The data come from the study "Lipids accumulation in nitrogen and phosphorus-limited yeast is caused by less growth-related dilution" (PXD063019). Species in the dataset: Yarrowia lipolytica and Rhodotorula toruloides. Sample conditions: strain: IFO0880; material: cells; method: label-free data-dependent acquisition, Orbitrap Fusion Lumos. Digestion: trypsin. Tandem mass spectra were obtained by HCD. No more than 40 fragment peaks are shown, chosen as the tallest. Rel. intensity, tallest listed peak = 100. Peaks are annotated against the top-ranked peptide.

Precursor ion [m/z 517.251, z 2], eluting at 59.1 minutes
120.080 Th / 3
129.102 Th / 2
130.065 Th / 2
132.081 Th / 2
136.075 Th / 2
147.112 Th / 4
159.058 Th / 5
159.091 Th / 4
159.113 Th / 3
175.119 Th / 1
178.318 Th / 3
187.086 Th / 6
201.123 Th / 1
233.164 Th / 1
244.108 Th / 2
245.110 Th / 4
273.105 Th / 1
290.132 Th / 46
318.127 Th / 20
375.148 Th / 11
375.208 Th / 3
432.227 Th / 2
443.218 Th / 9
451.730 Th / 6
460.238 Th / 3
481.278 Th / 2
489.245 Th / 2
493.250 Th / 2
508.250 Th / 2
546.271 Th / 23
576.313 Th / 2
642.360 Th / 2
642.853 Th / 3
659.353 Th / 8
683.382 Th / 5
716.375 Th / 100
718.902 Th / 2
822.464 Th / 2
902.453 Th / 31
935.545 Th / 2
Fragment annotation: y1 at 147.112; y3 at 375.208; y4 at 432.227; y5 at 489.245; y6 at 546.271; y7 at 659.353; y8 at 716.375; y9 at 902.453; y9^2 at 451.730; b2 at 318.127; b3 at 375.148; y1-H2O at 129.102; y9-NH3^2 at 443.218; a2 at 290.132; precursor-H2O^2 at 508.250; WG internal at 244.108; immonium W at 159.091
Candidate: MWGLGGGPMK, probability 99%
Modifications: none | Calculated mass: 1032.4885 Da | Share of listed intensity explained: 82% | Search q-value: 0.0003 | Observed mass: 1032.487 Da | Residues whose order the peaks leave open: P8-M9